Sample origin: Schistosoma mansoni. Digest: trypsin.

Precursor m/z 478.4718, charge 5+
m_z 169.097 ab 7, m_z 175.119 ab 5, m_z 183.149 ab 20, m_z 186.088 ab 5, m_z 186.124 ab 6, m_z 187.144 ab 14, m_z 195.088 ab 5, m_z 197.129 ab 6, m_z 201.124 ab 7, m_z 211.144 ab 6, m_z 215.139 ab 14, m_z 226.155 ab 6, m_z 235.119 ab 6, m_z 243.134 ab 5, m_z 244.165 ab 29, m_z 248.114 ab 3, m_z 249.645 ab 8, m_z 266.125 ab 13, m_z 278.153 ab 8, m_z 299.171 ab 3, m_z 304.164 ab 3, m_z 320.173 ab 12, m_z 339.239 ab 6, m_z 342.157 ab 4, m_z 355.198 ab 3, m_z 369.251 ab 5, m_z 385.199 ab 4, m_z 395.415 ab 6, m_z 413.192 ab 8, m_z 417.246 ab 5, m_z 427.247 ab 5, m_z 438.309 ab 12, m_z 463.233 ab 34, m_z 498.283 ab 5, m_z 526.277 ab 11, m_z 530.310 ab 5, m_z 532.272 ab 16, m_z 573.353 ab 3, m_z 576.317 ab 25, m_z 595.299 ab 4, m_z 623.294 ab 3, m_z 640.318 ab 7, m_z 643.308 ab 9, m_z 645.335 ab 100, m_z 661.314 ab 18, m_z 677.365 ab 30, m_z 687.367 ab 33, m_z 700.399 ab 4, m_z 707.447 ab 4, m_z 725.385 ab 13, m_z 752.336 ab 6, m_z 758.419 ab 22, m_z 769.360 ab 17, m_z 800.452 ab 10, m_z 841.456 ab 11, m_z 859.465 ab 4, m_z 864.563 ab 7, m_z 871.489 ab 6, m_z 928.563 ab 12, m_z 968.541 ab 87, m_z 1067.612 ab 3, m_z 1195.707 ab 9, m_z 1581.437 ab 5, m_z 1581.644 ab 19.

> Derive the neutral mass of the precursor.
Neutral mass: 2387.323 Da; formula: (m/z − 1.00728) × 5.

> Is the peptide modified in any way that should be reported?
Negative.

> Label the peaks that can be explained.
244.165 = y2 | 687.367 = y6 | 800.452 = y7 | 871.489 = y8 | 968.541 = y9 | 1067.612 = y10 | 1195.707 = y11 | 266.125 = b3 | 413.192 = b4 | 526.277 = b5 | 640.318 = b6 | 769.360 = b7 | 226.155 = y2-H2O | 355.198 = y3-H2O | 427.247 = y8-H2O++ | 248.114 = b3-H2O | 623.294 = b6-NH3 | 752.336 = b7-NH3 | 385.199 = a4 | 498.283 = a5 | 339.239 = internal PIK | 342.157 = internal GHF | 438.309 = internal PIKV

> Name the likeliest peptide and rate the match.
AGHFINEITPIKVPAIGKEEPK
Chance of being right: 99%

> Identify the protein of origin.
Acetyl-CoA acetyltransferase, cytosolic (A0A5K4F2Y1), residues 219 to 240.

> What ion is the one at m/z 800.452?
The signal at m/z 800.452 corresponds to y7, namely the last 7 residues (IGKEEPK), charge 1+.